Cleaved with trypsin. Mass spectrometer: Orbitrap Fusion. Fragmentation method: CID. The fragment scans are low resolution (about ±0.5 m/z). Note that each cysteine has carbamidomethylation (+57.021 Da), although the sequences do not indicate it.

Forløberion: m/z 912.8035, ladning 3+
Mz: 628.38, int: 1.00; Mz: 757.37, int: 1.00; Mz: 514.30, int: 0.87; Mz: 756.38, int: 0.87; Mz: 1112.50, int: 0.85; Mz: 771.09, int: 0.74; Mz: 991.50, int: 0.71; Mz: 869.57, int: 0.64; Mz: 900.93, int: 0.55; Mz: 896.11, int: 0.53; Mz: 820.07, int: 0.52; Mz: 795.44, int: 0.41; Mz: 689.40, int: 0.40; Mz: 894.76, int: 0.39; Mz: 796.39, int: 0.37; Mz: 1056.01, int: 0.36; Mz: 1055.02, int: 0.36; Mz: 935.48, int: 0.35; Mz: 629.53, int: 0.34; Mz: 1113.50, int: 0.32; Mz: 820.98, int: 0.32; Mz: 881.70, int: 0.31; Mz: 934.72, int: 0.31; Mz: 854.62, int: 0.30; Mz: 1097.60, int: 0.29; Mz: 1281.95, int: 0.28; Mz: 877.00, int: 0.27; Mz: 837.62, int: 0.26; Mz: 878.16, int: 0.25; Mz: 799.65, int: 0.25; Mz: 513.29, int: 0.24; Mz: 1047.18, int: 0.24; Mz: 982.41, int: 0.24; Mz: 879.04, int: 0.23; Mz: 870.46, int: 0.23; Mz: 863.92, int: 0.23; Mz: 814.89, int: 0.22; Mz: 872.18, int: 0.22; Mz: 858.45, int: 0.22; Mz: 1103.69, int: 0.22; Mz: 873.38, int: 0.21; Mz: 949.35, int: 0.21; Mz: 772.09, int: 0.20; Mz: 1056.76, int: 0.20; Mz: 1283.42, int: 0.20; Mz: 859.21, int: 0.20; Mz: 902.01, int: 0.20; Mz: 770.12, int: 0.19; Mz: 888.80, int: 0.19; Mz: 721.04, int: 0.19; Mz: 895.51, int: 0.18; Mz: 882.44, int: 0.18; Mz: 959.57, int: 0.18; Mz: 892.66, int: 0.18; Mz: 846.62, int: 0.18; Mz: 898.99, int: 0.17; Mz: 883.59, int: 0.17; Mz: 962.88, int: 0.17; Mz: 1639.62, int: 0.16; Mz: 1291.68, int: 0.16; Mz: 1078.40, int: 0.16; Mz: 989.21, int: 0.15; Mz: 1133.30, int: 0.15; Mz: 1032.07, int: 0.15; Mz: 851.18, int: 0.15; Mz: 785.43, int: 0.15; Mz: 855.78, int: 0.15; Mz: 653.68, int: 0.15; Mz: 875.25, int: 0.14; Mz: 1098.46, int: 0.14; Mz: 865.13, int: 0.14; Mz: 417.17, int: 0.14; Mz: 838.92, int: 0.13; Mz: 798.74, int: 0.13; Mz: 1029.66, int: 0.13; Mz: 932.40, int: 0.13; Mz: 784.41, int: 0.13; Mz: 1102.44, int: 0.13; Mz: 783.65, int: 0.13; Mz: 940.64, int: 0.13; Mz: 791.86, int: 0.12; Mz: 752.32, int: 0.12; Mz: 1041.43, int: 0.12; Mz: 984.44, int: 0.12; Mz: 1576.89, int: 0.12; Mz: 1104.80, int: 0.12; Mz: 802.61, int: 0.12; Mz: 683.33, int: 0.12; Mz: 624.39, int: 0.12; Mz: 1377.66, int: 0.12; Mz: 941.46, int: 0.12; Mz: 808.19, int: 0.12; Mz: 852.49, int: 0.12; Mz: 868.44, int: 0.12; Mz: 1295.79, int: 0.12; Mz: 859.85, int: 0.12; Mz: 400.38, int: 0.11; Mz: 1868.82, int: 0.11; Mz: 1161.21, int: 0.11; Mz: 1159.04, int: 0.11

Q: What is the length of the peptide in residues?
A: 24 amino acid residues.

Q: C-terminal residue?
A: R, arginine.

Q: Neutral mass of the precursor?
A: 2735.389 Da, obtained as 3 × (m/z − 1.00728).

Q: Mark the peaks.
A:
628.38	y5
514.30	y4
756.38	y6
1112.50	b20++
771.09	b14++
869.57	y7
689.40	b13++
1055.02	b19++
629.53	y5 isotope
934.72	b17++
1097.60	y9
1281.95	b23++
870.46	y7 isotope
1098.46	y9 isotope
417.17	y3
1377.66	b13
852.49	y7-NH3

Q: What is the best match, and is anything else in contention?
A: AAQALMACGERFAYVDILQNPEIR
Certainty: very high

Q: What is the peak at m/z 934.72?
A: The peak at m/z 934.72 is the ion b17++, which here means the first 17 residues (AAQALMACGERFAYVDI), charge 2+.

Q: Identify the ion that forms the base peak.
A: The signal at m/z 628.38 is annotated y5: the last 5 residues (NPEIR), charge 1+.